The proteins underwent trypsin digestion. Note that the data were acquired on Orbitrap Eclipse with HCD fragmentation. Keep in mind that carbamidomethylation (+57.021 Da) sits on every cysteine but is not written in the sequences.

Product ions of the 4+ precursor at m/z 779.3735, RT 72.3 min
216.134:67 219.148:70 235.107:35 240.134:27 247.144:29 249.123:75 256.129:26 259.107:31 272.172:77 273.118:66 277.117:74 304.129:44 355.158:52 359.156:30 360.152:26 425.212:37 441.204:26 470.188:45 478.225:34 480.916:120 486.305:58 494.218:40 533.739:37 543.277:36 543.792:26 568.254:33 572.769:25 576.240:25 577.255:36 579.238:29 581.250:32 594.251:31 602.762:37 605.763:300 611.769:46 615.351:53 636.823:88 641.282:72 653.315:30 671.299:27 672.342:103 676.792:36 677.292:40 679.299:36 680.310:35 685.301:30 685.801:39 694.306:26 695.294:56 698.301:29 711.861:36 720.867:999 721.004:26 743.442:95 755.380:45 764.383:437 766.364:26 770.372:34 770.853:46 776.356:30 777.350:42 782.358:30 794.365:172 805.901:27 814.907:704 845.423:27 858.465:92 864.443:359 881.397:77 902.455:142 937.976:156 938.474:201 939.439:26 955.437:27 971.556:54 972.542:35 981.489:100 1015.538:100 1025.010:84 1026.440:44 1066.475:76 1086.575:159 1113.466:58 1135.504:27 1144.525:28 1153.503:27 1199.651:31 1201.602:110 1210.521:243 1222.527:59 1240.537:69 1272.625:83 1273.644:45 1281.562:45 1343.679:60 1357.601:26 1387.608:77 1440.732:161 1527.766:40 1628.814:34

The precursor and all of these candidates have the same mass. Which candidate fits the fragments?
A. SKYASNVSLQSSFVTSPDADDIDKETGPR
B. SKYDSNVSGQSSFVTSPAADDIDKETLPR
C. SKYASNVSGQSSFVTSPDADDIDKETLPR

B
Ion matches (b and y): 2 for A, 39 for B and 12 for C.

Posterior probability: 0.99
Fragment ions:
216.134 → b2
219.148 → internal-FV-CO
235.107 → internal-SF
240.134 → internal-PAA
247.144 → internal-FV
256.129 → internal-SPA
272.172 → y2
273.118 → internal-SGQ
355.158 → internal-PAAD
360.152 → internal-SGQS
441.204 → b8^2
470.188 → internal-PAADD
480.916 → y13^3
486.305 → y4
494.218 → b4
533.739 → b10^2
543.792 → y9^2
568.254 → b11-H2O^2
577.255 → b11^2
581.250 → b5
611.769 → b12-H2O^2
615.351 → y5
636.823 → y11^2
672.342 → y12^2
677.292 → b6-H2O
685.301 → b13-H2O^2
685.801 → b13-NH3^2
694.306 → b13^2
695.294 → b6
711.861 → y13-H2O^2
720.867 → y13^2
743.442 → y6
755.380 → y14-H2O^2
764.383 → y14^2
776.356 → b7-H2O
777.350 → b7-NH3
794.365 → b7
805.901 → y15-H2O^2
814.907 → y15^2
845.423 → y24^3
858.465 → y7
864.443 → y16^2
881.397 → b8
937.976 → y17^2
938.474 → y17^2 iso1
971.556 → y8
981.489 → y18^2
1025.010 → y19^2
1066.475 → b10
1086.575 → y9
1135.504 → b11-H2O
1153.503 → b11
1201.602 → y10
1222.527 → b12-H2O
1240.537 → b12
1272.625 → y11
1343.679 → y12
1387.608 → b13
1440.732 → y13
1527.766 → y14
1628.814 → y15
Probable second peptide in the scan: ASAELALGENNEVLK (2+), giving b4 359.156, b6 543.277, y8 902.455, y9 1015.538, y11 1199.651